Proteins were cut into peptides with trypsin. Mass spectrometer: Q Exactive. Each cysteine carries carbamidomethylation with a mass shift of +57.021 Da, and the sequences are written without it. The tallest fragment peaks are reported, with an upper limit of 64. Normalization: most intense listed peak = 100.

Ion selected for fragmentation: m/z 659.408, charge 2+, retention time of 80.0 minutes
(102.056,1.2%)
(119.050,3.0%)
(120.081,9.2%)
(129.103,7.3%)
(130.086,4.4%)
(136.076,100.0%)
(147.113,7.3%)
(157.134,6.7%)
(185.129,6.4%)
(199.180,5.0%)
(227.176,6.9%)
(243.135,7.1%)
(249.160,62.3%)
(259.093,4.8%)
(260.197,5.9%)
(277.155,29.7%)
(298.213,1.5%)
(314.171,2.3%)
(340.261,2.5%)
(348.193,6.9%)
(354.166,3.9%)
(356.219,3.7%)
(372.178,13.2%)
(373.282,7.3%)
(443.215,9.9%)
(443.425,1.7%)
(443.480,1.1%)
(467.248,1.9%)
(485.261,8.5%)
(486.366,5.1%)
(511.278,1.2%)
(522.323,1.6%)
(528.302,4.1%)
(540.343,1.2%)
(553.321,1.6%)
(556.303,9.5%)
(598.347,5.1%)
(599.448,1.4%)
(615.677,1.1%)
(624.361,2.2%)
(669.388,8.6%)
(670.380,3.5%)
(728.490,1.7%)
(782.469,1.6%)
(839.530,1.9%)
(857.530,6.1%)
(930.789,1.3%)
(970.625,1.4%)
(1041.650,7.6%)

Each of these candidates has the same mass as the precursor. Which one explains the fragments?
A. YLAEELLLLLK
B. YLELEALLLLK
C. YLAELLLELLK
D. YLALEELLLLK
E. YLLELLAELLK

Option D. b and y ions matched: 9 for A, 7 for B, 8 for C, 11 for D and 5 for E.

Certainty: 0.99
Assignments: 147.113 is y1 | 260.197 is y2 | 373.282 is y3 | 486.366 is y4 | 599.448 is y5 | 728.490 is y6 | 857.530 is y7 | 970.625 is y8 | 1041.650 is y9 | 277.155 is b2 | 348.193 is b3 | 129.103 is y1-H2O | 130.086 is y1-NH3 | 839.530 is y7-H2O | 249.160 is a2 | 157.134 is int LA-CO | 185.129 is int LA | 199.180 is int LL-CO | 227.176 is int LL | 243.135 is int LE | 259.093 is int EE | 298.213 is int LAL | 314.171 is int ALE | 340.261 is int LLL | 354.166 is int LEE-H2O | 356.219 is int ELL | 372.178 is int LEE | 443.215 is int ALEE | 485.261 is int LEEL | 102.056 is immonium E | 136.076 is immonium Y